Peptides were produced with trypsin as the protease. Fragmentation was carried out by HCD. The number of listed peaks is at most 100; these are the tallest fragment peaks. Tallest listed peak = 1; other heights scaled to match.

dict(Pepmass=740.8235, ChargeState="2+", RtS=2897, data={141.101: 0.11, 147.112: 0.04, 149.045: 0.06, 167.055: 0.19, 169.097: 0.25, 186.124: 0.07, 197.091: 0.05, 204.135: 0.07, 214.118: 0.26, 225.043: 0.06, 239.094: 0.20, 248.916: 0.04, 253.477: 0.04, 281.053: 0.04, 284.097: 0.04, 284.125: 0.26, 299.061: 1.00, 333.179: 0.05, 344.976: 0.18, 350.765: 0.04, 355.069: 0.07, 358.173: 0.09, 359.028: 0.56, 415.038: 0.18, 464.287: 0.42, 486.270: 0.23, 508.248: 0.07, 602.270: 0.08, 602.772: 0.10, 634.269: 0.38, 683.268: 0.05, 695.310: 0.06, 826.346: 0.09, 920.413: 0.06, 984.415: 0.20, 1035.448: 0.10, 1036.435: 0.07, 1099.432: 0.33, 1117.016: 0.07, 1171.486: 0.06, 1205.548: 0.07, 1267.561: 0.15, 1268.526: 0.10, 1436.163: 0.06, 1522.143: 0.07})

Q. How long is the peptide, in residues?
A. Its length is 14 residues.

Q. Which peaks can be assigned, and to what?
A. y(1) (147.112), y(2) (204.135), y(3) (333.179), y(6) (695.310), y(7) (826.346), y(9) (984.415), y(10) (1099.432), y(12)++ (634.269), b(2) (214.118), y(9)-CH4SO (920.413), y(10)-CH4SO (1035.448), y(12)-CH4SO++ (602.270), b(2)-NH3 (197.091), a(2) (186.124), internal PAD (284.125), y(12)-CH4SO++ isotope (602.772)

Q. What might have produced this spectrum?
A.
- VNPADGTMTNM(+15.99)EGK [85%]
- VNPADGTM(+15.99)TNMEGK [15%]
Too few site-determining ions to place the modification firmly.

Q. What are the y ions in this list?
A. y1, y2, y3, y6, y7, y9, y10 and y12.

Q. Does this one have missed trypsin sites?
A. None present.

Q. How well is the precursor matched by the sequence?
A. Referenced to the computed m/z of 740.8240, the error is -0.6 ppm.